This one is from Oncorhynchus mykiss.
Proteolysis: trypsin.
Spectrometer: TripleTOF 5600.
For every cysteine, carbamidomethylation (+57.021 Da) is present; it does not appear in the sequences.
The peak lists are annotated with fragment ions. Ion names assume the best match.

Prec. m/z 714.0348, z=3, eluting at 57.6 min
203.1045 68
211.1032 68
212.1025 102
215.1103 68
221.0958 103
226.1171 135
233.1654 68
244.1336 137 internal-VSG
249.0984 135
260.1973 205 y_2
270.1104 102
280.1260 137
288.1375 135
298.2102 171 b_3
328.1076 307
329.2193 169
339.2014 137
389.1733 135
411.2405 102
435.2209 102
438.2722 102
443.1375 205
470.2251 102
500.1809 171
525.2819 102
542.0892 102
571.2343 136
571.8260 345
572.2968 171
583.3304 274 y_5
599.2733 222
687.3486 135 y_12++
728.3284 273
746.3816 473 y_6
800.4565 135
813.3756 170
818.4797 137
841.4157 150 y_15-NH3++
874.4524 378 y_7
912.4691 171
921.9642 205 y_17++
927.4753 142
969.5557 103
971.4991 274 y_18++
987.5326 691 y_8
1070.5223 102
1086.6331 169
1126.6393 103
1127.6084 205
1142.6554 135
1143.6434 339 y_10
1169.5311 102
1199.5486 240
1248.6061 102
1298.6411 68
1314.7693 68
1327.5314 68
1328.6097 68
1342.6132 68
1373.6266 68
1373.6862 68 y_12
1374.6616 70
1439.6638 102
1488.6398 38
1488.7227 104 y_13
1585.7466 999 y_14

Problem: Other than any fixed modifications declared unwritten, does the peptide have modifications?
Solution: No, none.

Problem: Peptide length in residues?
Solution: Residues: 20.

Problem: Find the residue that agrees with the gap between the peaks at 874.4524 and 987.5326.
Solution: The gap is 113.0802, which matches leucine or isoleucine (L/I), residue mass 113.0841.

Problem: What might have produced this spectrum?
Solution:
* VVVSGLPDDDGVIQYGHELK: 0.99